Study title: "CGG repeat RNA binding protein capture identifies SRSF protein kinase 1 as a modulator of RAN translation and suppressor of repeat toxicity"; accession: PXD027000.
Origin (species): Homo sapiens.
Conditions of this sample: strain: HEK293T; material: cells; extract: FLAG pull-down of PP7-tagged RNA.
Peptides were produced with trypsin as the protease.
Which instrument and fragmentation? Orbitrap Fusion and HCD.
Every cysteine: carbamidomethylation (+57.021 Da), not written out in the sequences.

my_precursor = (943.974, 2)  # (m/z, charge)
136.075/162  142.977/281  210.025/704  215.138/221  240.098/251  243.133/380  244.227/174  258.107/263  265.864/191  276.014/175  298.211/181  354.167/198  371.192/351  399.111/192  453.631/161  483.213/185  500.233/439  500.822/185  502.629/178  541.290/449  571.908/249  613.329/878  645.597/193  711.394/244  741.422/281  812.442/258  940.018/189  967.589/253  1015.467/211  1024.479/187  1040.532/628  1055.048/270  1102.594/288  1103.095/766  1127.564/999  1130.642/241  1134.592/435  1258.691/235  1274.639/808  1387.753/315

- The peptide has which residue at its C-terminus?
  Lysine, written K.

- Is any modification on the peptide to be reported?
  Reportable modification: yes; a SILAC label on K17.

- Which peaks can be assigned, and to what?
  * 541.29 = y(4)
* 711.39 = y(6)
* 812.44 = y(7)
* 1040.53 = y(10)
* 1127.56 = y(11)
* 1274.64 = y(12)
* 243.13 = b(2)
* 371.19 = b(3)
* 500.23 = b(4)
* 354.17 = b(3)-NH3
* 483.21 = b(4)-NH3
* 215.14 = a(2)
* 240.10 = internal EQ-H2O
* 258.11 = internal EQ

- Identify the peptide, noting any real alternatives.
  LEQELFSGGNTGINFEK(+4) (confidence 99%)

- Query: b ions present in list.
  b2, b3 and b4.

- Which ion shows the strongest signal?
  mz=1127.564; ion=y(11); description=the last 11 residues (SGGNTGINFEK), charge 1+

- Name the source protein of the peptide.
  ATP-dependent RNA helicase DDX3X (DDX3X, O00571), residues 146 to 162; the same sequence is also encoded elsewhere (other genes: 1).